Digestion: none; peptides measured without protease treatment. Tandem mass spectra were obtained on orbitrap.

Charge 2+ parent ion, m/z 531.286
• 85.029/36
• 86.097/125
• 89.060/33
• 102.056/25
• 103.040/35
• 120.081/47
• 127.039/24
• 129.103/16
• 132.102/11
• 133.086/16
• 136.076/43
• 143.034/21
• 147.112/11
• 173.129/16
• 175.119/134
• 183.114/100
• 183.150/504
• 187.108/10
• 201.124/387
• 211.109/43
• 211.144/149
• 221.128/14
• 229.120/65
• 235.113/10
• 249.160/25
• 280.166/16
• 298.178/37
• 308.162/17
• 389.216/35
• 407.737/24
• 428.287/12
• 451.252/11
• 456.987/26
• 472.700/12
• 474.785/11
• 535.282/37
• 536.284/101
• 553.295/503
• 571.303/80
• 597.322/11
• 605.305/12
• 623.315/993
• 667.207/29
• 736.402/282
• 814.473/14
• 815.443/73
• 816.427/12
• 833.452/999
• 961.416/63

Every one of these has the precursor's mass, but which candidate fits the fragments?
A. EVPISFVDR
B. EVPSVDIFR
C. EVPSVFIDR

Pick A, EVPISFVDR. b and y ions matched: 7 for A, 4 for B and 4 for C.

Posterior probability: 0.99
Peak identities: 86.10 = immonium L/I, 102.06 = a1, 120.08 = immonium F, 175.12 = y1, 183.15 = internal-PI-CO, 201.12 = a2, 211.11 = b2-H2O, 211.14 = internal-PI, 229.12 = b2, 298.18 = a3, 308.16 = b3-H2O, 389.22 = y3, 536.28 = y4, 605.31 = y5-H2O, 623.32 = y5, 736.40 = y6, 815.44 = y7-H2O, 816.43 = y7-NH3, 833.45 = y7